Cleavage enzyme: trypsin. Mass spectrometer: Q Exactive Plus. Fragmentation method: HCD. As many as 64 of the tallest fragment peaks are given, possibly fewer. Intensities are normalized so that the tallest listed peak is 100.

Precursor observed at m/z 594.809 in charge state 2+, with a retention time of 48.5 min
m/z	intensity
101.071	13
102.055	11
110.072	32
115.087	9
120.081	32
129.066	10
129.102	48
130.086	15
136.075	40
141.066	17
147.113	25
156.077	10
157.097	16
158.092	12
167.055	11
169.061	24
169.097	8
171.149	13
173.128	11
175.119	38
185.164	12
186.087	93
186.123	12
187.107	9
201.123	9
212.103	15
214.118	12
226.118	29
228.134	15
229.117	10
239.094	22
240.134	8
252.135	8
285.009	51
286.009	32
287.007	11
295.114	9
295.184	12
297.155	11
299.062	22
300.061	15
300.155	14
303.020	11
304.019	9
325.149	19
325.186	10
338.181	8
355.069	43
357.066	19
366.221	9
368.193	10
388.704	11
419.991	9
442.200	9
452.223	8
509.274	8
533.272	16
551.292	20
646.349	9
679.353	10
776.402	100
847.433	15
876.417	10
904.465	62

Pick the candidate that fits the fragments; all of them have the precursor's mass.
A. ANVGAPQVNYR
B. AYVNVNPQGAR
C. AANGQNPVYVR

Choose A, ANVGAPQVNYR.

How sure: near certain
Ions assigned:
175.119: y1 +R
338.181: y2 +Y
452.223: y3 +N
551.292: y4 +V
679.353: y5 +Q
776.402: y6 +P
388.704: y6 2+
847.433: y7 +A
904.465: y8 +G
186.087: b2 +AN
169.061: b2-NH3
325.149: b4-NH3
158.092: a2
226.118: int(GAP)
228.134: int(VGA)
297.155: int(APQ)
325.186: int(PQV)
101.071: imm. Q
136.075: imm. Y